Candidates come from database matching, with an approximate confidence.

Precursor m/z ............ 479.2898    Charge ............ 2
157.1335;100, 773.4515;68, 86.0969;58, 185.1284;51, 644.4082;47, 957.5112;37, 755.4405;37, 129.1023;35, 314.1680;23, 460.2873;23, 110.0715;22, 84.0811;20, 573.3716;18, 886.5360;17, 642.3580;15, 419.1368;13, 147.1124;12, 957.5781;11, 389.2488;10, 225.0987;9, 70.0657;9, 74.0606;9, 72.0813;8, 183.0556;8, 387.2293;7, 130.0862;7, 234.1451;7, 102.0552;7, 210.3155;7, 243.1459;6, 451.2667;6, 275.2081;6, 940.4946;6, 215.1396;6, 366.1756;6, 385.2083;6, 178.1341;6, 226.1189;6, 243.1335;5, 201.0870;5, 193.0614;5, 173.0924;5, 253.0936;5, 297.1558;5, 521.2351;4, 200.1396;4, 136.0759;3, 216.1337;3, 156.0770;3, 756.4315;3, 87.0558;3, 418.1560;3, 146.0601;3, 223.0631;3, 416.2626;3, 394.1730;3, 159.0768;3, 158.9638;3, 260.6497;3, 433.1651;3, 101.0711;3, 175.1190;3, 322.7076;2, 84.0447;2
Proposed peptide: ALEALANKK
Chance of being right: 0.99
Theoretical neutral mass: 956.5655 Da
Matched intensity: 72%
Protein: Acetyl-CoA/ propionyl-CoA carboxylase, carboxyltransferase subunit (accB, A0A060HG54)
Position in protein: 493-501
Organism: Nitrososphaera viennensis
Observed mass: 956.565 Da
Order taken from the database: none
Assigned peaks:
* 147.11 = y1+
* 275.21 = y2+
* 389.25 = y3+
* 460.29 = y4+
* 573.37 = y5+
* 644.41 = y6+
* 322.71 = y6++
* 773.45 = y7+
* 387.23 = y7++
* 886.54 = y8+
* 185.13 = b2+
* 314.17 = b3+
* 385.21 = b4+
* 129.10 = y1-H2O+
* 130.09 = y1-NH3+
* 755.44 = y7-H2O+
* 756.43 = y7-NH3+
* 157.13 = a2+
* 957.58 = prec+
* 173.09 = internal-EA-CO
* 201.09 = internal-EA
* 215.14 = internal-LE-CO
* 243.13 = internal-LE
* 243.15 = internal-NK
* 84.04 = immonium E-H2O
* 84.08 = immonium K-NH3
* 86.10 = immonium L/I
* 87.06 = immonium N
* 102.06 = immonium E

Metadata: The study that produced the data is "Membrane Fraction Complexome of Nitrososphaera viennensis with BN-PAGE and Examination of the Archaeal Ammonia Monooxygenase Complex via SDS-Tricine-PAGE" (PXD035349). Sample species: Nitrososphaera viennensis EN76. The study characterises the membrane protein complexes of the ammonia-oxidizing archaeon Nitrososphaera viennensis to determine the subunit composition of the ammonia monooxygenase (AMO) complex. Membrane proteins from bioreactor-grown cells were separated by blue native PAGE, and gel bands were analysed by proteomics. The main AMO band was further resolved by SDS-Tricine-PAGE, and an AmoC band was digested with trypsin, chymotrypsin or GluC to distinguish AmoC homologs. Proteins were subjected to digestion with trypsin. The measurements were made on Q Exactive HF. Where isotope peaks gave a fragment's charge, it was converted to its singly charged m/z.